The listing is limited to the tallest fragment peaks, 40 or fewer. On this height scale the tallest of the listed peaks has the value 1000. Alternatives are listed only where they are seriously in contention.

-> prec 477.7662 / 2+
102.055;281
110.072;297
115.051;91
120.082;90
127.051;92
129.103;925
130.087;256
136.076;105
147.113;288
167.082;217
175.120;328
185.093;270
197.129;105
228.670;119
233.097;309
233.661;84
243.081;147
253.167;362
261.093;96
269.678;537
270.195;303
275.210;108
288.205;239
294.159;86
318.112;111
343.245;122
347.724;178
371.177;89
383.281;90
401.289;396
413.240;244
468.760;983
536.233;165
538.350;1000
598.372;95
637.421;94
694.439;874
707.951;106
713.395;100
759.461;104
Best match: EMGVHILR
ID confidence: 0.99
Modified residues: none
Chemical formula: C41H71N13O11S
Intensity explained: 64%
Bond coverage: 7 of 7
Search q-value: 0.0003
Observed mass: 953.518 Da
Residues whose order the peaks leave open: none
Peak labels:
102.055;281 a1
110.072;297 imm. H
115.051;91 ?
120.082;90 ?
127.051;92 ?
129.103;925 ?
130.087;256 ?
136.076;105 ?
147.113;288 ?
167.082;217 ?
175.120;328 y1
185.093;270 ?
197.129;105 ?
228.670;119 ?
233.097;309 a2
233.661;84 ?
243.081;147 b2-H2O
253.167;362 ?
261.093;96 b2
269.678;537 y4++
270.195;303 y2-H2O
275.210;108 ?
288.205;239 y2
294.159;86 internal GVH
318.112;111 b3
343.245;122 ?
347.724;178 y6++
371.177;89 ?
383.281;90 y3-H2O
401.289;396 y3
413.240;244 y7++
468.760;983 parent-H2O++
536.233;165 b5-H2O
538.350;1000 y4
598.372;95 ?
637.421;94 y5
694.439;874 y6
707.951;106 ?
713.395;100 ?
759.461;104 ?

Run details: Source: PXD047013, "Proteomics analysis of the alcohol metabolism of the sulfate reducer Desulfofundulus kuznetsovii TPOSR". organism=Desulfofundulus sp. TPOSR. The protease here was trypsin. Precursors were fragmented using HCD; instrument: Orbitrap Exploris 480.